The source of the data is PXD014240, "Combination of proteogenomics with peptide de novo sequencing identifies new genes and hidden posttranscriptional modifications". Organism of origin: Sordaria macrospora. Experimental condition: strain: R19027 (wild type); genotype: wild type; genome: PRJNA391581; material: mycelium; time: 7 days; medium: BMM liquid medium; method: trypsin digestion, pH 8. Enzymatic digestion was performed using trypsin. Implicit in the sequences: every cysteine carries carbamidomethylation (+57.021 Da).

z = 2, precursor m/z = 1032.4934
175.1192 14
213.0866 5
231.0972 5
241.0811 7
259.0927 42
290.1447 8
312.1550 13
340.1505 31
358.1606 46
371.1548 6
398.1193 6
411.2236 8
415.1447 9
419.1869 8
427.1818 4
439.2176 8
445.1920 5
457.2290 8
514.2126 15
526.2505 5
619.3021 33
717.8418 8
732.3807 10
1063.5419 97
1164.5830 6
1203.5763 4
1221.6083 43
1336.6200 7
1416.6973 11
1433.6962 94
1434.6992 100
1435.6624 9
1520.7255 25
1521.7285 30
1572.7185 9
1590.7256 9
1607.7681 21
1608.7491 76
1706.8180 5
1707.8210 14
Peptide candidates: {"EEVVSSPDGTPSFISIEDR": "confident"}
Calculated monoisotopic mass: 2062.9695 Da; Mass error: +1.3 ppm; Matched intensity: 79%; Bond coverage: 14 of 18; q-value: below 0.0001; Protein: Phosphoglycerate mutase family domain protein (SMACR_02521, A0A8S8ZQ19); Residues: 397-415
Explained peaks: 175.1192 y1 | 213.0866 int(PD) | 231.0972 a2 | 241.0811 b2-H2O | 259.0927 b2 | 290.1447 y2 | 340.1505 b3-H2O | 358.1606 b3 | 371.1548 int(PDGT) | 419.1869 y3 | 439.2176 b4-H2O | 445.1920 int(SIED) | 457.2290 b4 | 526.2505 b5-H2O | 619.3021 y5 | 732.3807 y6 | 1063.5419 y9 | 1164.5830 y10 | 1221.6083 y11 | 1336.6200 y12 | 1433.6962 y13 | 1434.6992 y13 M+1 | 1520.7255 y14 | 1521.7285 y14 M+1 | 1590.7256 y15-NH3 | 1607.7681 y15 | 1706.8180 y16